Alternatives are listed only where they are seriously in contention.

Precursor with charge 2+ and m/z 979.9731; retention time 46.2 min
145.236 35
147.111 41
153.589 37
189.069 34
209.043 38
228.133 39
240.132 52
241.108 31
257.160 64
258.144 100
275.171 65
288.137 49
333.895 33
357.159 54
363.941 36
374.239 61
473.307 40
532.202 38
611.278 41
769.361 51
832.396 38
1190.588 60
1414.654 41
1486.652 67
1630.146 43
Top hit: MGVSVASHSSALDEDVVQK, 99%
Chemical formula: C81H135N23O31S
Labelled peaks: y1 at 147.111 | b2 at 189.069 | internal VQ at 228.133 | y2-H2O at 257.160 | y2-NH3 at 258.144 | y2 at 275.171 | b3 at 288.137 | b4-H2O at 357.159 | y3 at 374.239 | y4 at 473.307 | b8 at 769.361 | y7 at 832.396 | y11 at 1190.588 | y13 at 1414.654 | b15 at 1486.652

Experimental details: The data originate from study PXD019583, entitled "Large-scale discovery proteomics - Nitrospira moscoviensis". Source species: Nitrospira moscoviensis. Recorded for this sample: run type: fraction series; strain: M-1; genome: NZ_CP011801.1; material: cells; medium: NOB mineral salts medium with nitrite; setting: membrane bioreactor, steady state; extract: soluble protein fraction, high pH reversed-phase fractionated; fraction: high pH fraction 3. Digestion was done with trypsin. Which instrument? Q Exactive.